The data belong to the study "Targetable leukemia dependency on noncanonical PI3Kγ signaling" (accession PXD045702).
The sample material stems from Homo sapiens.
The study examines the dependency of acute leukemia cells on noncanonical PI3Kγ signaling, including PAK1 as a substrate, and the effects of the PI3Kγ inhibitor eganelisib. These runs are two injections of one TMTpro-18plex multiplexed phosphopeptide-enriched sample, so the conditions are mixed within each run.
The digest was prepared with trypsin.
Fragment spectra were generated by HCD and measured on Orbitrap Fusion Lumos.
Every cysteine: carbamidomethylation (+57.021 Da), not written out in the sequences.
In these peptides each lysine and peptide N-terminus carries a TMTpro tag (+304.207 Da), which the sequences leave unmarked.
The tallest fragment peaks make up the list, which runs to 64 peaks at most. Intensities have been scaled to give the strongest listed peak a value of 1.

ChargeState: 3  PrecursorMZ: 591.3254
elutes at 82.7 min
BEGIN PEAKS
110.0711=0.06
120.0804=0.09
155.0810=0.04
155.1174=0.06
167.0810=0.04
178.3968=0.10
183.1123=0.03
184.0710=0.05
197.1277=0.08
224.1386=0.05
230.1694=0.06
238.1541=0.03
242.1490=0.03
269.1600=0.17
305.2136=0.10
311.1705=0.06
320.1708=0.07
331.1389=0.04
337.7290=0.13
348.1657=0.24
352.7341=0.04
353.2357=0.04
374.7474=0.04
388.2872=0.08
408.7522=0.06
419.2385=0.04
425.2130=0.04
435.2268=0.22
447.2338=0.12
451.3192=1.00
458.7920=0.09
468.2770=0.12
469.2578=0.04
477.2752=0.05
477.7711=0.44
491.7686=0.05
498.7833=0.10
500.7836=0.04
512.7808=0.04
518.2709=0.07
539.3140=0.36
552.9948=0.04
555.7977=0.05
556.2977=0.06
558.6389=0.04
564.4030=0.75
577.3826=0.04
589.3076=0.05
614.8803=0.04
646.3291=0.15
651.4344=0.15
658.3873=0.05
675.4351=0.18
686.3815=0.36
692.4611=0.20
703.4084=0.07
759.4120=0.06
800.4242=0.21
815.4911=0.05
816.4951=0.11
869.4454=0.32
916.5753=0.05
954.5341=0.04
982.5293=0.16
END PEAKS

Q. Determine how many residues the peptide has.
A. Residue count: 9.

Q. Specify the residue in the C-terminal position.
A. Lysine (K).

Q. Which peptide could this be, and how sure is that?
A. YAFNS(ph)LQLK
Estimated confidence: 0.99

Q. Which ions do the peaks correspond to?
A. 451.32 [y1]; 564.40 [y2]; 692.46 [y3]; 468.28 [b1]; 539.31 [b2]; 686.38 [b3]; 800.42 [b4]; 675.44 [y3-NH3]; 954.53 [y5-H2O]; 477.77 [y5-H2O++]; 869.45 [b5-H3PO4]; 982.53 [b6-H3PO4]; 658.39 [a3]; 242.15 [int LQ]; 120.08 [imm. F]; 305.21 [cleaved tag]